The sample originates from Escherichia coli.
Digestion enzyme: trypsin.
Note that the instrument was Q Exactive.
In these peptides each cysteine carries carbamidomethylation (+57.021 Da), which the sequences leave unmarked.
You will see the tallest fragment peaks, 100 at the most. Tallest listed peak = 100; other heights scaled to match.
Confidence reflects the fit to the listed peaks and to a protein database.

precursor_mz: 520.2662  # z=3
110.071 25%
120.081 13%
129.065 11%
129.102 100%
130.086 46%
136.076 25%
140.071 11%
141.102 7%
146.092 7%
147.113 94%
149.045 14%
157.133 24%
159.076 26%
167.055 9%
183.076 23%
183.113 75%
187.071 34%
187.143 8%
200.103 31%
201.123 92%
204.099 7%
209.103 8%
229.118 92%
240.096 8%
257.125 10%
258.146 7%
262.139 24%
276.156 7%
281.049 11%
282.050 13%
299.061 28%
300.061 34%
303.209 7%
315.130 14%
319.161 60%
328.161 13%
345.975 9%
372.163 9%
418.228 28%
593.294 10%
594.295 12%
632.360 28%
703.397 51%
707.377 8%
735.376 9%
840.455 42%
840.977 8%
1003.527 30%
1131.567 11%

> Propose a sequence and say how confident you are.
LDAQQYHALTVGDK (99%)

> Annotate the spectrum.
129.102 y1-H2O, 147.113 y1, 201.123 a2, 229.118 b2, 319.161 y3, 703.397 y7, 130.086 y1-NH3, 840.455 y8, 187.071 internal-DA, 200.103 internal-AQ, 1003.527 y9, 632.360 y6, 418.228 y4, 159.076 internal-DA-CO, 110.071 immonium H, 136.076 immonium Y, 262.139 y2, 315.130 internal-DAQ, 328.161 internal-AQQ, 1131.567 y10, 257.125 internal-QQ, 372.163 internal-YHA, 209.103 internal-HA, 258.146 internal-TVG

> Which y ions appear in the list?
y1, y2, y3, y4, y6, y7, y8, y9 and y10.